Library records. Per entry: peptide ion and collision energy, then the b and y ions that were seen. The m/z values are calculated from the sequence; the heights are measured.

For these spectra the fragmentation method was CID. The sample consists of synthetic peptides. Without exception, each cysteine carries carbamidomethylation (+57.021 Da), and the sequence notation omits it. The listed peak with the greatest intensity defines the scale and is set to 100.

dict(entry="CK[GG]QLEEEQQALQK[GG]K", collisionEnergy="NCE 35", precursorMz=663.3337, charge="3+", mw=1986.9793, peaks=[
    (259.158,6,"y3++"),
    (266.121,1,"b3++"),
    (322.663,2,"b4++"),
    (351.219,4,"y5++"),
    (387.184,8,"b5++"),
    (389.251,34,"y2+"),
    (403.176,7,"b2+"),
    (415.248,5,"y6++"),
    (451.705,7,"b6++"),
    (479.277,14,"y7++"),
    (516.227,21,"b7++"),
    (517.309,56,"y3+"),
    (531.234,14,"b3+"),
    (543.799,14,"y8++"),
    (580.256,34,"b8++"),
    (608.320,18,"y9++"),
    (630.393,93,"y4+"),
    (644.318,100,"b4+"),
    (672.841,9,"y10++"),
    (679.804,25,"b10++"),
    (701.430,65,"y5+"),
    (729.383,21,"y11++"),
    (736.346,17,"b11++"),
    (773.361,21,"b5+"),
    (793.413,15,"y12++"),
    (800.375,16,"b12++"),
    (829.489,26,"y6+"),
    (902.404,21,"b6+"),
    (914.482,4,"y13++"),
    (921.444,29,"b13++"),
    (957.548,8,"y7+"),
    (1031.446,12,"b7+"),
    (1159.505,6,"b8+"),
    (1358.600,1,"b10+")
])

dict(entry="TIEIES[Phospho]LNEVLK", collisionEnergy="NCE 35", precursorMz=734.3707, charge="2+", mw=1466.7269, peaks=[
    (215.139,1,"b2+"),
    (260.197,17,"y2+"),
    (344.182,30,"b3+"),
    (358.221,9,"y6++"),
    (359.265,24,"y3+"),
    (441.720,8,"y7++"),
    (457.266,13,"b4+"),
    (488.308,26,"y4+"),
    (506.242,6,"y8++"),
    (562.784,17,"y9++"),
    (586.308,18,"b5+"),
    (602.351,49,"y5+"),
    (627.305,46,"y10++"),
    (683.847,38,"y11++"),
    (715.435,100,"y6+"),
    (753.307,5,"b6+"),
    (866.391,4,"b7+"),
    (882.433,34,"y7+"),
    (980.434,12,"b8+"),
    (1011.476,30,"y8+"),
    (1109.476,7,"b9+"),
    (1124.560,41,"y9+"),
    (1208.545,18,"b10+"),
    (1253.602,25,"y10+"),
    (1321.629,9,"b11+")
])

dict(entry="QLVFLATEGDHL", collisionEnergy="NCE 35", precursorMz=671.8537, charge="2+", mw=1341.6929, peaks=[
    (242.150,13,"b2+"),
    (269.161,7,"y2+"),
    (341.218,18,"b3+"),
    (384.188,7,"y3+"),
    (428.214,3,"y8++"),
    (441.209,43,"y4+"),
    (488.287,25,"b4+"),
    (501.748,13,"y9++"),
    (551.282,7,"y10++"),
    (570.252,34,"y5+"),
    (601.371,61,"b5+"),
    (606.306,72,"b11++"),
    (607.824,10,"y11++"),
    (742.337,86,"y7+"),
    (773.456,17,"b7+"),
    (855.421,57,"y8+"),
    (902.498,24,"b8+"),
    (959.520,8,"b9+"),
    (1002.489,100,"y9+"),
    (1074.547,4,"b10+"),
    (1101.557,11,"y10+"),
    (1211.605,4,"b11+")
])

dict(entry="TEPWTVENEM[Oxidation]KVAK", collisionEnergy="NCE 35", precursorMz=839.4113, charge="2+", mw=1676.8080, peaks=[
    (582.800,1,"y10++"),
    (592.349,2,"y5+"),
    (675.840,2,"y11++"),
    (714.346,1,"b6+"),
    (721.391,1,"y6+"),
    (724.366,100,"y12++"),
    (964.477,10,"y8+"),
    (1063.545,7,"y9+"),
    (1164.593,10,"y10+"),
    (1350.672,1,"y11+"),
    (1447.725,2,"y12+"),
    (1460.673,2,"b12+"),
    (1531.710,2,"b13+")
])

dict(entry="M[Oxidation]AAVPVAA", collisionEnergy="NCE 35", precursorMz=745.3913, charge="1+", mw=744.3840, peaks=[
    (219.080,5,"b2+"),
    (290.117,8,"b3+"),
    (357.213,100,"y4+"),
    (389.185,32,"b4+"),
    (456.282,8,"y5+"),
    (486.238,5,"b5+"),
    (527.319,3,"y6+"),
    (585.307,29,"b6+"),
    (656.344,50,"b7+")
])

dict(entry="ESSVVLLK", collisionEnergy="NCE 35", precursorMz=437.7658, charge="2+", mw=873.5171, peaks=[
    (147.113,9,"y1+"),
    (217.082,1,"b2+"),
    (260.197,28,"y2+"),
    (286.213,1,"y5++"),
    (329.729,4,"y6++"),
    (373.281,100,"y3+"),
    (472.349,95,"y4+"),
    (571.418,4,"y5+"),
    (658.450,6,"y6+")
])

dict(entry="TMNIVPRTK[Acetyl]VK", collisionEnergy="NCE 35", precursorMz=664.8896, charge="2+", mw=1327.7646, peaks=[
    (233.095,8,"b2+"),
    (246.181,3,"y2+"),
    (347.138,16,"b3+"),
    (385.748,2,"y6++"),
    (416.287,2,"y3+"),
    (435.282,3,"y7++"),
    (460.222,16,"b4+"),
    (491.824,4,"y8++"),
    (517.334,2,"y4+"),
    (542.303,9,"b9++"),
    (548.846,38,"y9++"),
    (559.291,8,"b5+"),
    (591.837,2,"b10++"),
    (614.366,9,"y10++"),
    (656.344,16,"b6+"),
    (673.436,2,"y5+"),
    (770.488,100,"y6+"),
    (812.445,2,"b7+"),
    (869.557,44,"y7+"),
    (913.492,1,"b8+"),
    (982.641,11,"y8+"),
    (1083.598,7,"b9+"),
    (1096.684,16,"y9+"),
    (1182.666,14,"b10+")
])